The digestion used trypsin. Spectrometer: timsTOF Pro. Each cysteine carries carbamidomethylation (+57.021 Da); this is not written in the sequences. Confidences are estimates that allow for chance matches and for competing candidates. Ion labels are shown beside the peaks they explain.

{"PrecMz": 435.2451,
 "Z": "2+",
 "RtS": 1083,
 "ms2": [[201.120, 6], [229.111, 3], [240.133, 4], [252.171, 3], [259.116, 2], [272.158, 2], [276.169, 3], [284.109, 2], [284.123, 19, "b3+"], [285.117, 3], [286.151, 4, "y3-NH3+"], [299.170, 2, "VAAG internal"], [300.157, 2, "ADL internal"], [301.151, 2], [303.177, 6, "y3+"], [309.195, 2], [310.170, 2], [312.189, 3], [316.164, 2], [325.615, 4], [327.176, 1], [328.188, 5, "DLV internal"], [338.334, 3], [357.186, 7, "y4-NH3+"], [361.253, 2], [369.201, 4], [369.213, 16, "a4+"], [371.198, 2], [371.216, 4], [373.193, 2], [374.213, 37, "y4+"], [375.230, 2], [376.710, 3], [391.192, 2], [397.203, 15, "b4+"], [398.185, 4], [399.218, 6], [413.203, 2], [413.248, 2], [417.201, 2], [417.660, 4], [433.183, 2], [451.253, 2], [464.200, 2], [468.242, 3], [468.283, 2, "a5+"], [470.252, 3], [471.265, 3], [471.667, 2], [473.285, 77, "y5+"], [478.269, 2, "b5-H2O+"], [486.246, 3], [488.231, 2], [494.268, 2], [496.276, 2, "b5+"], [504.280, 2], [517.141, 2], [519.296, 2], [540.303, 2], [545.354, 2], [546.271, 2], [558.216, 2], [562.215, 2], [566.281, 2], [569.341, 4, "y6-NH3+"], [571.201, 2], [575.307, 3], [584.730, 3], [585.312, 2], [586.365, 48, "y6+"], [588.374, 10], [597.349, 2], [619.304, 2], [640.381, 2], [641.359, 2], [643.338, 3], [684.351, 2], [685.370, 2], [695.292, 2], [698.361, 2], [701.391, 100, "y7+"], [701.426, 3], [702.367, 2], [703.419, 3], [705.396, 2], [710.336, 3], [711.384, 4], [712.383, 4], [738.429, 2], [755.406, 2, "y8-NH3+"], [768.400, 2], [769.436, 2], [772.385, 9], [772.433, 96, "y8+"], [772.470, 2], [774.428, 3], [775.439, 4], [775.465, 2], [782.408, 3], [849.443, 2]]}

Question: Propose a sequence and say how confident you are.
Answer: PADLVAAGR
Posterior probability: 99%

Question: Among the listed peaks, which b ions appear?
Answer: b3, b4 and b5.

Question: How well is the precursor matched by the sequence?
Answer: Error -1.2 ppm vs. calculated m/z 435.2456.

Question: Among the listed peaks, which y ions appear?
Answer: y3, y4, y5, y6, y7 and y8.